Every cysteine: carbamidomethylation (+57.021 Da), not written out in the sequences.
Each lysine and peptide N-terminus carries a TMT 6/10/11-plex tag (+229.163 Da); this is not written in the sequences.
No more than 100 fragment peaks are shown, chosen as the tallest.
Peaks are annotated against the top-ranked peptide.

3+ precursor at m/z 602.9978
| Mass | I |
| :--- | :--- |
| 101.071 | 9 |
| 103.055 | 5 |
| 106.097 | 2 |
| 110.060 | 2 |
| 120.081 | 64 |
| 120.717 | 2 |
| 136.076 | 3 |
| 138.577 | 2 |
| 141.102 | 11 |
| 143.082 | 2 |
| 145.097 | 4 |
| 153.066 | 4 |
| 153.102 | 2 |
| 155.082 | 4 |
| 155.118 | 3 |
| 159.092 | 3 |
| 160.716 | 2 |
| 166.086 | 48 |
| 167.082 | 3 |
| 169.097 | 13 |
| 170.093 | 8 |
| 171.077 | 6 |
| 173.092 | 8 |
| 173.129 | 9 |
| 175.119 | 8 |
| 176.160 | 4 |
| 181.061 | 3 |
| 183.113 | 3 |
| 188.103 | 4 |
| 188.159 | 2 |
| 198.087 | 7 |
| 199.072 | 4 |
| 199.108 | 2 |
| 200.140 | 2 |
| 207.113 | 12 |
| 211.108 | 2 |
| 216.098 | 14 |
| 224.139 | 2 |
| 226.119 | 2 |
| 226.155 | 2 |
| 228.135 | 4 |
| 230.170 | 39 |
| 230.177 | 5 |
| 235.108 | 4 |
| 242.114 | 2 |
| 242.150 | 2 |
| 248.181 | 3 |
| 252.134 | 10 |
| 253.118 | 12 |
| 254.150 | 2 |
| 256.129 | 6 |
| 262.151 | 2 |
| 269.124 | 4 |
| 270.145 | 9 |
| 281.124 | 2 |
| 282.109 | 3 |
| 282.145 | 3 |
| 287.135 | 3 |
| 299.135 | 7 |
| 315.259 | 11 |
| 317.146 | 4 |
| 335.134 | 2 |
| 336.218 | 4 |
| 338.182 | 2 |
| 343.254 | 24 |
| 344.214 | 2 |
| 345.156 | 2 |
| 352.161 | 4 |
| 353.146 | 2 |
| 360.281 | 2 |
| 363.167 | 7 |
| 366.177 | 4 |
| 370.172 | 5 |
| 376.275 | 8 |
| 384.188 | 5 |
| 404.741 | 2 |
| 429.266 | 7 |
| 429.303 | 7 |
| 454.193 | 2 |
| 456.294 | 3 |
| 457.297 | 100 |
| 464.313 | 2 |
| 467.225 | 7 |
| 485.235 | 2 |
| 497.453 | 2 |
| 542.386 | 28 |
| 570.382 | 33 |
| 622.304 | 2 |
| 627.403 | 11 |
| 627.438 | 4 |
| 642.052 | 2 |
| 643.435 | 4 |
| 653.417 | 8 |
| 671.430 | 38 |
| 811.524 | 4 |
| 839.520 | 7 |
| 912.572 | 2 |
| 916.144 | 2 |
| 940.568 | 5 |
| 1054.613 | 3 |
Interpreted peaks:
166.086: y1
253.118: y2
343.254: b1
457.297: b2
570.382: b3
671.430: b4
839.520: b6
940.568: b7
1054.613: b8
235.108: y2-H2O
363.167: y3-H2O
653.417: b4-H2O
315.259: a1
429.303: a2
542.386: a3
643.435: a4
811.524: a6
912.572: a7
141.102: int. PA-CO
145.097: int. AT-CO
155.082: int. AT-H2O
169.097: int. PA
173.092: int. AT
188.103: int. TN-CO
198.087: int. TN-H2O
199.108: int. TP
200.140: int. NI-CO
216.098: int. TN
228.135: int. NI
252.134: int. TPA-H2O
269.124: int. ATN-H2O
270.145: int. TPA
287.135: int. ATN
299.135: int. TNT-H2O
317.146: int. TNT
384.188: int. PATN
485.235: int. PATNT
101.071: imm(Q)
120.081: imm(F)
230.170: whole tag
Call: LNITPATNTATVQSF
Assignment confidence: confident
Modifications: only the fixed ones
Elemental formula: C77[13C]4H132N19[15N]O26
Calculated mass: 1805.9726 Da
Error: -0.6 ppm
Explained intensity: 73%
Backbone bonds with an ion: 9 of 14
Species: Drosophila melanogaster
Measured neutral mass: 1805.972 Da
Termini: one end was not made by the enzyme
Order not fixed by the main ion series: P5-A6, T9-Q13

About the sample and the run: Species of origin: Drosophila melanogaster. EdU pulse (about 10 min) or thymidine chase (30 min), formaldehyde fixation, click biotinylation, streptavidin capture; trypsin digestion, TMT10plex labelling, MudPIT LC-MS/MS on Exploris 480 (embryos) or Q Exactive HF (S2 cells), Proteome Discoverer search results. Sample conditions: material: whole embryos; time: 3-5 h after egg laying (post-MZT); extract: iPOND streptavidin pull-down of EdU-labelled nascent chromatin; multiplexed conditions: EdU pulse and thymidine chase replicates. Digestion protease: trypsin. These are HCD spectra.